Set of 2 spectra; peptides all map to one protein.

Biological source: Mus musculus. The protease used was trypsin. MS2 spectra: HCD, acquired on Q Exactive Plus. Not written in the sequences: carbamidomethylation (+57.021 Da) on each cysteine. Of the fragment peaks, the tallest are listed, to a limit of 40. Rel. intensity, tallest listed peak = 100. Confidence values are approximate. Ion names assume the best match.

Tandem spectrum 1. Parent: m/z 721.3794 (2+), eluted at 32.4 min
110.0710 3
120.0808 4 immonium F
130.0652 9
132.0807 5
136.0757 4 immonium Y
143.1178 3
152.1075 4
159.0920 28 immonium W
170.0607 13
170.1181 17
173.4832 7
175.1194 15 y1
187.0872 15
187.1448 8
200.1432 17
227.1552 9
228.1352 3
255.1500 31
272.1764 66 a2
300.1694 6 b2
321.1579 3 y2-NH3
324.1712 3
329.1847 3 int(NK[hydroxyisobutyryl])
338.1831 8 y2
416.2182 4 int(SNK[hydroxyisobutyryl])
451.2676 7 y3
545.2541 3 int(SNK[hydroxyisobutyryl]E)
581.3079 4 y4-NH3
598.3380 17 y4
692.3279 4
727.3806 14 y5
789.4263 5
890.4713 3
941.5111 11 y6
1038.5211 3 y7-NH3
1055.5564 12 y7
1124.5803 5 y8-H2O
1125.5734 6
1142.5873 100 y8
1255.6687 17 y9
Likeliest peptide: WISNK[hydroxyisobutyryl]EFIYR, probable

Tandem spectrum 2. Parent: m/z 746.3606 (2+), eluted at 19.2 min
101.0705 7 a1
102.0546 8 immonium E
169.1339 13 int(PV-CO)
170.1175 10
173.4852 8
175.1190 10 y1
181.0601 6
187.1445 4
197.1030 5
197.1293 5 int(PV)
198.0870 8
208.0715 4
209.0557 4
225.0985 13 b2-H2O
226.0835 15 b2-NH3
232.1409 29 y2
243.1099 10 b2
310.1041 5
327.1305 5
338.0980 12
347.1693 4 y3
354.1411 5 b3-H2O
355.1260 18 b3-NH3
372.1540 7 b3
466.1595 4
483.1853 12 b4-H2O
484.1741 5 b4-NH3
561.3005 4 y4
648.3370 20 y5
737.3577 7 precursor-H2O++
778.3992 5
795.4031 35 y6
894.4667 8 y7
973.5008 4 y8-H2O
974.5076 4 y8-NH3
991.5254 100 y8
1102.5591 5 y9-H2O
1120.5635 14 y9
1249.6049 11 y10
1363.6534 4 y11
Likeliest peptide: QNEEPVFSK[hydroxyisobutyryl]DGR, probable

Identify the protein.
A-type potassium channel modulatory protein DPP6 (Dpp6, Q9Z218).

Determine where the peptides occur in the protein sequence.
WISNKEFIYR (89-98), QNEEPVFSKDGR (372-383).

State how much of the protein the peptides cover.
Covered: 22 of 804 residues = 3%.